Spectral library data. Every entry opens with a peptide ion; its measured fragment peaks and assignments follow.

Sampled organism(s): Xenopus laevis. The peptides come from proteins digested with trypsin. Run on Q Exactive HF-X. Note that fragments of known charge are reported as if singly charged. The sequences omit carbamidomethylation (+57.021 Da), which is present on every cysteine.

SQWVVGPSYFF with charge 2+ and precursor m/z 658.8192
mass=1054.708, height=529
mass=800.646, height=388
mass=717.322, height=414 (y6)
mass=600.315, height=511 (b5)
mass=579.201, height=10000
mass=578.188, height=1215
mass=577.184, height=403
mass=561.190, height=2030
mass=559.253, height=416
mass=552.249, height=383
mass=543.181, height=925
mass=541.243, height=478
mass=534.236, height=1071
mass=531.258, height=995
mass=524.248, height=1183
mass=501.244, height=1946 (b4)
mass=489.210, height=352
mass=454.899, height=378
mass=444.783, height=553
mass=402.177, height=2280 (b3)
mass=387.164, height=858
mass=377.183, height=901
mass=313.155, height=1182 (y2)
mass=301.647, height=1156
mass=301.626, height=625
mass=286.154, height=553
mass=283.143, height=448
mass=258.161, height=705
mass=242.113, height=963 (internal GPS)
mass=224.396, height=359
mass=224.102, height=836 (internal GPS-H2O)
mass=218.316, height=386
mass=216.098, height=4673 (b2)
mass=214.554, height=1114
mass=214.543, height=788
mass=178.839, height=404
mass=166.086, height=1670 (y1)
mass=159.091, height=1096 (Imm-W)
mass=156.284, height=323
mass=150.171, height=328
mass=138.456, height=380
mass=137.399, height=528
mass=136.444, height=373
mass=136.076, height=1261 (Imm-Y)
mass=133.085, height=414
mass=130.065, height=2253
mass=125.895, height=395
mass=120.081, height=9883 (Imm-F)
mass=109.217, height=350
mass=105.066, height=892
Conf.: very strong, 99%

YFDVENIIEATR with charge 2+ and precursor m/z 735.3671
mass=1306.678, height=793 (y11)
mass=1159.600, height=7461 (y10)
mass=1044.569, height=3445 (y9)
mass=1000.757, height=461
mass=945.502, height=7202 (y8)
mass=902.840, height=453
mass=892.604, height=484
mass=816.461, height=3345 (y7)
mass=713.332, height=449
mass=711.161, height=535
mass=702.418, height=919 (y6)
mass=653.299, height=840
mass=589.332, height=3657 (y5)
mass=587.696, height=474
mass=571.275, height=702
mass=543.570, height=432
mass=481.210, height=478
mass=476.247, height=1953 (y4)
mass=466.150, height=456
mass=426.166, height=4390 (b3)
mass=347.949, height=508
mass=347.205, height=1504 (y3)
mass=344.148, height=518 (internal DVE)
mass=327.144, height=526
mass=311.140, height=1127 (b2)
mass=301.652, height=986
mass=301.631, height=2974
mass=283.145, height=5918 (a2)
mass=263.103, height=712 (internal FD)
mass=187.108, height=487
mass=175.120, height=1871 (y1)
mass=136.076, height=10000 (Imm-Y)
mass=133.061, height=472
mass=120.081, height=3147 (Imm-F)
mass=111.698, height=370
mass=110.072, height=403
Conf.: very strong, 99%

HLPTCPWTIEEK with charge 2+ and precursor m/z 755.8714
mass=1567.780, height=246
mass=1510.767, height=10000
mass=1493.737, height=517
mass=1480.753, height=291
mass=1466.740, height=270
mass=1448.730, height=206
mass=1423.736, height=196
mass=1260.592, height=2505 (y10)
mass=1242.582, height=160 (y10-H2O)
mass=1225.632, height=1185
mass=1207.610, height=296
mass=1198.545, height=109
mass=1062.495, height=273 (y8)
mass=902.461, height=671 (y7)
mass=899.468, height=217
mass=838.394, height=201
mass=746.882, height=107
mass=743.315, height=115 (internal PTCPWT)
mass=728.366, height=236
mass=725.307, height=174
mass=685.354, height=186
mass=663.843, height=109
mass=619.327, height=170 (y5)
mass=485.283, height=249
mass=387.187, height=123 (y3-H2O)
mass=359.138, height=157 (internal PTC)
mass=341.127, height=129 (internal PTC-H2O)
mass=315.165, height=212
mass=301.628, height=109
mass=297.155, height=145
mass=283.139, height=270
mass=276.155, height=132 (y2)
mass=272.173, height=304
mass=258.145, height=151 (y2-H2O)
mass=251.150, height=2686 (b2)
mass=237.123, height=313
mass=223.155, height=2832 (a2)
mass=215.139, height=216
mass=213.779, height=155
mass=206.129, height=117
mass=202.082, height=129
mass=197.129, height=205
mass=190.082, height=119
mass=185.092, height=249
mass=178.134, height=284
mass=175.119, height=240
mass=174.160, height=118
mass=173.056, height=114
mass=169.134, height=204
mass=157.097, height=180
mass=147.112, height=210 (y1)
mass=138.066, height=220
mass=136.076, height=156
mass=133.061, height=311
mass=130.086, height=103 (y1-NH3)
mass=129.102, height=419 (y1-H2O)
mass=120.081, height=118
mass=110.071, height=1082 (Imm-H)
mass=101.071, height=146
Conf.: very strong, 99%